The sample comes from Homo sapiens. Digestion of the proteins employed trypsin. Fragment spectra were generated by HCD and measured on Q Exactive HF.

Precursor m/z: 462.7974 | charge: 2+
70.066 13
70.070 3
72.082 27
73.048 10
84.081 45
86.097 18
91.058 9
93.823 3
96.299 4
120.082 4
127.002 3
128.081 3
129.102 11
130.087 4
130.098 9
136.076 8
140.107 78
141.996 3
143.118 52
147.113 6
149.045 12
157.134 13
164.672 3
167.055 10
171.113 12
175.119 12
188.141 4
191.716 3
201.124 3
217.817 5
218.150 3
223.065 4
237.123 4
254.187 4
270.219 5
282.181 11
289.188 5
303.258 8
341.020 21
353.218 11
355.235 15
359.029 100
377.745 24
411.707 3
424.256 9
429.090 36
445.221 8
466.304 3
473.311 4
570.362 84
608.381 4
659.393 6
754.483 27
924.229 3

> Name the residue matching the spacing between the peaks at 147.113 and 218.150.
The gap comes to 71.037. The residue that fits is alanine (A), residue mass 71.037.

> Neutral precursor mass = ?
923.580 Da, i.e. (m/z − 1.00728) × 2.

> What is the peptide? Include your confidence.
AVK[+56.0262]PK[+56.0262]AAK
Posterior probability: 0.90
Alternative assignments: nothing close

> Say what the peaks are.
m/z 70.066: immonium P
m/z 72.082: immonium V
m/z 84.081: immonium K-NH3
m/z 129.102: y1-H2O
m/z 130.087: y1-NH3
m/z 143.118: a2
m/z 147.113: y1
m/z 171.113: b2
m/z 201.124: y2-NH3
m/z 218.150: y2
m/z 289.188: y3
m/z 353.218: PK[+56.0262]A internal
m/z 355.235: b3
m/z 377.745: y6^2
m/z 424.256: PK[+56.0262]AA internal
m/z 466.304: K[+56.0262]PK[+56.0262] internal
m/z 473.311: y4
m/z 570.362: y5
m/z 754.483: y6

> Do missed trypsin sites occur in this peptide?
No.

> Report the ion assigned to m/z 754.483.
At m/z 754.483 the ion is y6, which denotes the last 6 residues (KPKAAK), charge 1+.

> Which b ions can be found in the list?
b2 and b3.